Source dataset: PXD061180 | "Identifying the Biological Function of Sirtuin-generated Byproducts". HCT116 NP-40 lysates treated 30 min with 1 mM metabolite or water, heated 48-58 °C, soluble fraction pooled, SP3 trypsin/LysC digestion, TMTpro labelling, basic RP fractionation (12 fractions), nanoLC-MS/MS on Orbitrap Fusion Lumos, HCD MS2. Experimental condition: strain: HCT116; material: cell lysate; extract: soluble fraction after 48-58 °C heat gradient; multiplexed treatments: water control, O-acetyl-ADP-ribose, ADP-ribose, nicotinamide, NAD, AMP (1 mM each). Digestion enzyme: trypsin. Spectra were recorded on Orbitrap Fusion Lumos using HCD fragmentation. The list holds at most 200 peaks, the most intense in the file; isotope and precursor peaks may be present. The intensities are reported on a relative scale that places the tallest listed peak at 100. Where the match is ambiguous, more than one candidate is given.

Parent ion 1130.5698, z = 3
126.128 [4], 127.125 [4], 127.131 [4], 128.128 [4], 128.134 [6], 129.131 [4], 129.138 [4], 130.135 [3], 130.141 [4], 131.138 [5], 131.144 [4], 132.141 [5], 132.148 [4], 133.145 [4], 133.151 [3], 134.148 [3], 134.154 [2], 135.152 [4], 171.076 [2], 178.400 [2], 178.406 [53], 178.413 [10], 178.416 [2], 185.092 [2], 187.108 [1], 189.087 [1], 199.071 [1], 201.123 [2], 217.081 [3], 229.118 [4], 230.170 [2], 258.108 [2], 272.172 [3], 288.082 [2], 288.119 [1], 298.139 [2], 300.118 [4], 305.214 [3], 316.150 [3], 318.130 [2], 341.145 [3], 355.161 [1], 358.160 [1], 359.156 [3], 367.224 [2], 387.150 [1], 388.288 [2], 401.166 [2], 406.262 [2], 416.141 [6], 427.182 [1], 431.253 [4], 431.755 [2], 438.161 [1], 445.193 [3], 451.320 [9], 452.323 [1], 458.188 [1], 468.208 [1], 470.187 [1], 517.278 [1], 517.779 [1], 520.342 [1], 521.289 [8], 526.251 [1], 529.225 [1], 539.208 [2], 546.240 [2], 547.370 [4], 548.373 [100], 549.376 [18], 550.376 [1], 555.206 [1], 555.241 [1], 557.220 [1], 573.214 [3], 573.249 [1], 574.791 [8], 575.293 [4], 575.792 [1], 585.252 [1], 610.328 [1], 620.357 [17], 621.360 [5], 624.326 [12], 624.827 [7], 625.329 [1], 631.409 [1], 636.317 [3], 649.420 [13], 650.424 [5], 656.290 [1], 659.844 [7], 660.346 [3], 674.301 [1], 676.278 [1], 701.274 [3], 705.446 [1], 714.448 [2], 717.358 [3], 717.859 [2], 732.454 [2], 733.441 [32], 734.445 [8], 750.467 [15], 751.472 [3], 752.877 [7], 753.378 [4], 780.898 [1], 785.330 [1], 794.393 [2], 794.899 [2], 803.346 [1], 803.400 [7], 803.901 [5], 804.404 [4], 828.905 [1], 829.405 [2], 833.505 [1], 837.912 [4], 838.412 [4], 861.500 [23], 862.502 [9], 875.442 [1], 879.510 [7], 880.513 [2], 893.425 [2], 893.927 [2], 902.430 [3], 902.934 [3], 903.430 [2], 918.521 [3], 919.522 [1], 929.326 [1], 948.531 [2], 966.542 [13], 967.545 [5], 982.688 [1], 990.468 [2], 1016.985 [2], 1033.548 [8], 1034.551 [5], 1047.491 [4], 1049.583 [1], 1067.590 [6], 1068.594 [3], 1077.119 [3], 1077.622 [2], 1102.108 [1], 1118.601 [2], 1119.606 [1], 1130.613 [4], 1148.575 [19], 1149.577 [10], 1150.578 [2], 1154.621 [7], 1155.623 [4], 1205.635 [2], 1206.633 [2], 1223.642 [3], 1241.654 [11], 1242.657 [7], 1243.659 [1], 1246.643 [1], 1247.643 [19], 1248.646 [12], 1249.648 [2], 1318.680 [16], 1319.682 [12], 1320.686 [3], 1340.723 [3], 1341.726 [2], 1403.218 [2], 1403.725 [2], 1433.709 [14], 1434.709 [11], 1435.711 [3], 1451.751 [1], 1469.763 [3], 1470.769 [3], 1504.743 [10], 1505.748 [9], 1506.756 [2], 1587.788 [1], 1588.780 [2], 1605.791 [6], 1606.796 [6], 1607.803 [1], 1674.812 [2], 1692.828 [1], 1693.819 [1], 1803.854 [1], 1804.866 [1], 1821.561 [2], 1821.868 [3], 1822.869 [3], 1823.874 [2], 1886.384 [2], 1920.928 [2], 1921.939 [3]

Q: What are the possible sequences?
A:
* [TMTpro]-TDVIQGDDVADATSEVEVSSTSETTPK[TMTpro] - 99%

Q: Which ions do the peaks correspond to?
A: reporter 126.13 | reporter 127.13 | reporter 127.13 | reporter 128.13 | reporter 128.13 | reporter 129.13 | reporter 129.14 | reporter 130.14 | reporter 130.14 | reporter 131.14 | reporter 131.14 | reporter 132.14 | reporter 132.15 | reporter 133.15 | reporter 133.15 | reporter 134.15 | reporter 134.15 | reporter 135.15 | internal TS-H2O 171.08 | internal VS 187.11 | internal TS 189.09 | internal SE-H2O 199.07 | internal EV-CO 201.12 | internal SE 217.08 | internal EV 229.12 | internal ADA 258.11 | internal GDD 288.08 | internal DAT 288.12 | internal SEV-H2O 298.14 | internal TSE-H2O 300.12 | intact tag 305.21 | internal SEV 316.15 | internal TSE 318.13 | internal EVE 358.16 | internal ADAT 359.16 | y4-NH3 2+ 367.22 | internal GDDV 387.15 | internal DDVA 401.17 | b1 406.26 | internal QGDD 416.14 | y5-H2O 2+ 431.25 | y5-H2O 2+ 13C 431.76 | internal SEVE 445.19 | y1 451.32 | y1 13C 452.32 | b2 521.29 | y2 548.37 | y2 13C 549.38 | y2 13C2 550.38 | b3 620.36 | b3 13C 621.36 | y3-H2O 631.41 | y3 649.42 | y3 13C 650.42 | a4 705.45 | y4-H2O 732.45 | b4 733.44 | b4 13C 734.45 | y4 750.47 | y4 13C 751.47 | a5 833.51 | b5 861.50 | b5 13C 862.50 | y5 879.51 | y5 13C 880.51 | b6 918.52 | b6 13C 919.52 | y6-H2O 948.53 | y6 966.54 | y6 13C 967.55 | b7 1033.55 | b7 13C 1034.55 | y7-H2O 1049.58 | y7 1067.59 | y7 13C 1068.59 | b8 1148.58 | b8 13C 1149.58 | b8 13C2 1150.58 | y8 1154.62 | y8 13C 1155.62 | y9-H2O 1223.64 | y9 1241.65 | y9 13C 1242.66 | y9 13C2 1243.66 | b9 1247.64 | b9 13C 1248.65 | b9 13C2 1249.65 | b10 1318.68 | b10 13C 1319.68 | b10 13C2 1320.69 | y10 1340.72 | y10 13C 1341.73 | b11 1433.71 | b11 13C 1434.71 | b11 13C2 1435.71 | y11-H2O 1451.75 | y11 1469.76 | y11 13C 1470.77 | b12 1504.74 | b12 13C 1505.75 | b12 13C2 1506.76 | b13-H2O 1587.79 | b13-NH3 1588.78 | b13 1605.79 | b13 13C 1606.80 | b13 13C2 1607.80 | b14-H2O 1674.81 | b14 1692.83 | b14 13C 1693.82 | b15-H2O 1803.85 | b15-H2O 13C 1804.87 | b15 1821.87 | b15 13C 1822.87 | b15 13C2 1823.87 | b16 1920.93 | b16 13C 1921.94

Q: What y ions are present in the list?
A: y1, y2, y3, y4, y5, y6, y7, y8, y9, y10 and y11.